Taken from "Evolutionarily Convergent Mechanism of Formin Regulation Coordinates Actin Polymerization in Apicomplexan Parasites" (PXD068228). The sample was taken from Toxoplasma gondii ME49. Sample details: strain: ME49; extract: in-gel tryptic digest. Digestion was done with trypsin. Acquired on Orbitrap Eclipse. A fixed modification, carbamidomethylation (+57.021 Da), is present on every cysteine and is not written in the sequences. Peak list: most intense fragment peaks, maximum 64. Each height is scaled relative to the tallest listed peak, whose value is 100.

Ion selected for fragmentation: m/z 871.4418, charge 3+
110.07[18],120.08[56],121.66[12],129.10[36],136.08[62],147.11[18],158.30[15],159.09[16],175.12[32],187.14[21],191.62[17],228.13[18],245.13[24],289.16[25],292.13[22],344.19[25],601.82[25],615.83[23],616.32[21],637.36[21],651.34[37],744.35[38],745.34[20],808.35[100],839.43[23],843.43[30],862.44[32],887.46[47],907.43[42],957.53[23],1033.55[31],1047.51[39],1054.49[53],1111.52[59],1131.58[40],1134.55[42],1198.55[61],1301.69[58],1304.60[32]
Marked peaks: y1 +K (147.11), y7 (808.35), y8 +V (907.43), y9 +F (1054.49), y10 +G (1111.52), y11 +S (1198.55), b8 (887.46), b10 +PF (1131.58), b11(2+) +V (615.83), b12 +A (1301.69), b12(2+) (651.34), y7-CH4SO (744.35), y10-CH4SO (1047.51), y11-CH4SO (1134.55), a2 (129.10), internal-PF (245.13), imm(F) (120.08), imm(Y) (136.08)
Match: VGYNPEKVPFVAISGFVGDNM[Oxidation]VEK
Confidence: fairly confident, 90%
Modifications: oxidation on M21
Mass error: +1.7 ppm
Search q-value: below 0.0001
Observed mass: 2611.304 Da
Order taken from the database: V1-V8, P9-F10, G18-E23